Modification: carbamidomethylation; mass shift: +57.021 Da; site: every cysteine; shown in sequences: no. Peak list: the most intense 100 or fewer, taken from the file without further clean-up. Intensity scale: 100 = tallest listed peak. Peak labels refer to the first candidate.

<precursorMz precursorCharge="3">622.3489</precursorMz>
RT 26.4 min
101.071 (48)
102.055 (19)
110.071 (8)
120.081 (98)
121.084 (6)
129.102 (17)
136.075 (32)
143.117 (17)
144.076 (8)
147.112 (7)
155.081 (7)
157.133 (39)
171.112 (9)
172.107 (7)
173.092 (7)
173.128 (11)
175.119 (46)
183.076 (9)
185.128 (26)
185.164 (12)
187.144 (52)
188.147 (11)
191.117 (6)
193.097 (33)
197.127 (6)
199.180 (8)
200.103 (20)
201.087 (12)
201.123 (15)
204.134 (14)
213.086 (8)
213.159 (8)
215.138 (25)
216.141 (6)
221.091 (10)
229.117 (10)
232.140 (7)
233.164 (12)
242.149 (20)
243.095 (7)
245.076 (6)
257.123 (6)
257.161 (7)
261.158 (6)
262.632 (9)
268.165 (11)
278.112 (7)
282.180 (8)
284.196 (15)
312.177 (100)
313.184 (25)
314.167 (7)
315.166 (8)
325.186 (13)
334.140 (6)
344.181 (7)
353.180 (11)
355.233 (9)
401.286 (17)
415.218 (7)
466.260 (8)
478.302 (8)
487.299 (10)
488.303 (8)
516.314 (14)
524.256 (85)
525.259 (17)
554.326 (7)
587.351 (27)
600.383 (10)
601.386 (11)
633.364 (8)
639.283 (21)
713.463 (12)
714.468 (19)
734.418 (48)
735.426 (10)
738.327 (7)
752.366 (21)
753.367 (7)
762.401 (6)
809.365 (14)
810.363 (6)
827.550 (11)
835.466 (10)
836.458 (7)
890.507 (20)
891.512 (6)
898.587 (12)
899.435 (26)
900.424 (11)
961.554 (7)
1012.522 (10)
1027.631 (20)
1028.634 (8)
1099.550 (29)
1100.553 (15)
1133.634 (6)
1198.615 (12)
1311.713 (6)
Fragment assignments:
  101.07 immonium Q
  110.07 immonium H
  120.08 immonium F
  121.08 immonium F isotope
  157.13 a2
  175.12 y1
  185.13 b2
  242.15 int. AGI
  257.12 int. QAG
  262.63 y4++
  284.20 int. GIL
  312.18 y2
  313.18 b3
  355.23 int. AGIL
  524.26 y4
  525.26 y4 isotope
  554.33 b6
  639.28 y5
  752.37 y6
  753.37 y6 isotope
  899.44 y7
  1012.52 y8
  1099.55 y9
  1100.55 y9 isotope
  1198.62 y10
  1311.71 y11
Peptide call: LAQAGILVSLFIDPDHR
How sure: 0.99
Monoisotopic mass: 1864.0207 Da
Precursor mass error: +2.2 ppm
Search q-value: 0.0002
Order not shown by the fragments: L1-A2, A4-I6, P14-D15

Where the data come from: For digestion, trypsin was used. Precursors were fragmented using HCD; instrument: Q Exactive HF.